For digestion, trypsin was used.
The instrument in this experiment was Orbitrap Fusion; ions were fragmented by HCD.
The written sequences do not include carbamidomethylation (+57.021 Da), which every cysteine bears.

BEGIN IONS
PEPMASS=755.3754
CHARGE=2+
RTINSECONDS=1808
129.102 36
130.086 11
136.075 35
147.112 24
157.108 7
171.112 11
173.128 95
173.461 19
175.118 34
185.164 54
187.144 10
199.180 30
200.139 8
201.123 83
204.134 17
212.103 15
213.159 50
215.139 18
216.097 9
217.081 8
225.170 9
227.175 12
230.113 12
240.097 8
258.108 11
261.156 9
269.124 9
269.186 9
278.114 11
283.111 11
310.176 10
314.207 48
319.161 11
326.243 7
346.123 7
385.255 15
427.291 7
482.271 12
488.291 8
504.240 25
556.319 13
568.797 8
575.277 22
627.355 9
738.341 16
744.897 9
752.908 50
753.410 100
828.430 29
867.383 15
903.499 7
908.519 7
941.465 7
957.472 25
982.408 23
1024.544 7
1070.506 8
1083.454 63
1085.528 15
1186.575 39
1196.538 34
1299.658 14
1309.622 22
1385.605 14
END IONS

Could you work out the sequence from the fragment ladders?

The precursor at m/z 755.3754, charge 2+, has a neutral mass of 1508.736 Da.

y ladder (C-terminus first), start = water + proton (19.018):
y1 147.112: +128.094 = K
y2 204.134: +57.022 = G
y3 319.161: +115.027 = D
y5 504.240: +185.079 = a gap, perhaps A + N, or G + Q
y6 575.277: +71.037 = A
y7 738.341: +163.064 = Y
y8 867.383: +129.042 = E
y9 982.408: +115.025 = D
y10 1083.454: +101.046 = T
y11 1196.538: +113.084 = L/I
y12 1309.622: +113.084 = L/I
MH+ - last y ion: 200.12 = a gap, perhaps L/I + S, or T + V

b ions in order from the N-terminus, measured from a proton (1.007):
b2 201.123: +200.116 = a gap, perhaps L/I + S, or T + V
b3 314.207: +113.084 = L/I
b4 427.291: +113.084 = L/I

Partial sequence: (200.116 Da)LLTDEYA(185.079 Da)DGK. L = Leu or Ile.

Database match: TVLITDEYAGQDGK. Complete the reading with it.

200.116 Da is TV, whose residues add up to 200.116.
185.079 Da is GQ, whose residues add up to 185.080.
The peptide's calculated mass is 1508.736 Da.

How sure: 0.99
Assigned peaks: 147.112 y1, 204.134 y2, 319.161 y3, 504.240 y5, 575.277 y6, 738.341 y7, 867.383 y8, 982.408 y9, 1083.454 y10, 1196.538 y11, 1309.622 y12, 201.123 b2, 314.207 b3, 427.291 b4, 129.102 y1-H2O, 130.086 y1-NH3, 173.128 a2, 326.243 internal VLI, 346.123 internal TDE, 136.075 Imm-Y